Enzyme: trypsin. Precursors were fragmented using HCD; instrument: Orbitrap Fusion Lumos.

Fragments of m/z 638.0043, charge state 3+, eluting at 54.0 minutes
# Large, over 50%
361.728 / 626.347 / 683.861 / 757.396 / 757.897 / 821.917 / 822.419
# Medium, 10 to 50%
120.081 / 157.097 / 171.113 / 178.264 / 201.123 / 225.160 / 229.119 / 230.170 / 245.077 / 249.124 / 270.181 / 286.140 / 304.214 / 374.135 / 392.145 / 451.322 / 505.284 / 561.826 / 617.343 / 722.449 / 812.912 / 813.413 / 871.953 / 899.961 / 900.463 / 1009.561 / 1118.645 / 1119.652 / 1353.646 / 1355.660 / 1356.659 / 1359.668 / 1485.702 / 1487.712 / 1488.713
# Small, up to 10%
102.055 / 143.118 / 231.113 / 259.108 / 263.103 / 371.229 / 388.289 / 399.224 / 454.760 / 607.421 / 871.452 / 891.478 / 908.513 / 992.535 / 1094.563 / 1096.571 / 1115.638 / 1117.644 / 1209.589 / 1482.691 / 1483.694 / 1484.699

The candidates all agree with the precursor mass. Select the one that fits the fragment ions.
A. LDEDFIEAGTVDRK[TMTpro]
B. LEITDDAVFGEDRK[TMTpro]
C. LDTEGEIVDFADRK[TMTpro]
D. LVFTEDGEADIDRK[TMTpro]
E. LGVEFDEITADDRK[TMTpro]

E, i.e. LGVEFDEITADDRK[TMTpro]. How many b and y ions does each candidate match? 7 for A, 8 for B, 7 for C, 6 for D and 19 for E.

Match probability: 0.99
Peak labels:
m/z 102.055: Imm-E
m/z 120.081: Imm-F
m/z 143.118: a2
m/z 157.097: int(GV)
m/z 171.113: b2
m/z 201.123: int(VE-CO)
m/z 229.119: int(VE)
m/z 245.077: int(DE)
m/z 263.103: int(FD)
m/z 270.181: b3
m/z 286.140: int(GVE)
m/z 304.214: y2++
m/z 361.728: y3++
m/z 371.229: a4
m/z 374.135: int(EFD-H2O)
m/z 392.145: int(EFD)
m/z 399.224: b4
m/z 451.322: y1
m/z 454.760: y5++
m/z 505.284: y6++
m/z 561.826: y7++
m/z 607.421: y2
m/z 617.343: y8-H2O++
m/z 626.347: y8++
m/z 683.861: y9++
m/z 722.449: y3
m/z 757.396: y10++
m/z 757.897: y10++ isotope
m/z 812.912: y11-H2O++
m/z 813.413: y11-H2O++ isotope
m/z 821.917: y11++
m/z 822.419: y11++ isotope
m/z 871.452: y12++
m/z 871.953: y12++ isotope
m/z 899.961: y13++
m/z 900.463: y13++ isotope
m/z 908.513: y5
m/z 992.535: y6-NH3
m/z 1009.561: y6